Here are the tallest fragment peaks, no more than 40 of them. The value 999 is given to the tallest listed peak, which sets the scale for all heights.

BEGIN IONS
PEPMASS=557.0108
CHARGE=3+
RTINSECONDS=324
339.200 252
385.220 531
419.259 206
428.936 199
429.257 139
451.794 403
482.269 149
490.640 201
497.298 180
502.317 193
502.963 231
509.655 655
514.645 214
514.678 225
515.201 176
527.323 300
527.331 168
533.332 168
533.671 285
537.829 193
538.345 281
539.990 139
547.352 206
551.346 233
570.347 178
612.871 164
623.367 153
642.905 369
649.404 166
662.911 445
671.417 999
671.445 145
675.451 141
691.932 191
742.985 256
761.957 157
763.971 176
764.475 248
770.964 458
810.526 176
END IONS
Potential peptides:
- AAGKGPLATGGIKKSGKK - high, 99%
Modifications: none
Elemental formula: C73H133N23O21
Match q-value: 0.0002
From protein: Translation machinery-associated protein 7 (Tma7, Q8K003)
Residues: 47-64
Taxon: Mus musculus
Residues whose order the peaks leave open: G10-I12, S15-K17
Annotation: 339.200 [internal-GPLA] | 385.220 [b5] | 419.259 [y4] | 451.794 [y9^2+] | 482.269 [b6] | 490.640 [y15^3+] | 502.317 [y10^2+] | 533.332 [y17^3+] | 533.671 [y17^3+ M+1] | 537.829 [y11^2+] | 547.352 [y5] | 642.905 [y13^2+] | 671.417 [y14^2+] | 675.451 [y6] | 761.957 [b17^2+] | 763.971 [y16^2+] | 764.475 [y16^2+ M+1]

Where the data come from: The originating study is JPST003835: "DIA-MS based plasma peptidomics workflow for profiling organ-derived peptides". Derived from Mus musculus. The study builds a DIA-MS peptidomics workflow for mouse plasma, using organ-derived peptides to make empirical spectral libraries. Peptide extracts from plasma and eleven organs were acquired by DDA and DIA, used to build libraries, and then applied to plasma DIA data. The sample: material: kidney; extract: endogenous peptide extract. Peptides analyzed as is, no protease digest. Instrument for these spectra: timsTOF HT.